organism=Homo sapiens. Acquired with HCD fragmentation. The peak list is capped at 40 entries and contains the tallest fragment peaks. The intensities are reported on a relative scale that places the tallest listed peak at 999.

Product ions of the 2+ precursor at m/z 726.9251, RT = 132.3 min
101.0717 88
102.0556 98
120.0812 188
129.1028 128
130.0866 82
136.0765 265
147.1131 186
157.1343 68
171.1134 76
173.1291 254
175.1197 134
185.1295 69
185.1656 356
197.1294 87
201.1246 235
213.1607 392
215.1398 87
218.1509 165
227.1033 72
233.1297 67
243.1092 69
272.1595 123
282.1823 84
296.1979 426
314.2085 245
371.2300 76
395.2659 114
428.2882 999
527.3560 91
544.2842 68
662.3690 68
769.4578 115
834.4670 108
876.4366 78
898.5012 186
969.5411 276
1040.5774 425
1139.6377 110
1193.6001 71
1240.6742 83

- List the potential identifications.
  1. VLTVAAENQVPLAK, high, 99%

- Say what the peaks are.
  y1	147.1131
y2	218.1509
y4	428.2882
y5	527.3560
y7	769.4578
y8	898.5012
y9	969.5411
y10	1040.5774
y11	1139.6377
b2	213.1607
b3	314.2085
y1-H2O	129.1028
y1-NH3	130.0866
y2-NH3	201.1246
b3-H2O	296.1979
b4-H2O	395.2659
a2	185.1656
int LA-CO	157.1343
int VA	171.1134
int LA	185.1295
int VP	197.1294
int LT	215.1398
int NQ	243.1092
int TVA	272.1595
int PLA	282.1823
Q immonium	101.0717
E immonium	102.0556

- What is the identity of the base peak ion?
  The signal at m/z 428.2882 is annotated y4: the last 4 residues (PLAK), charge 1+.

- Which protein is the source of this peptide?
  Cadherin-2 (CDH2, P19022), residues 459 to 472.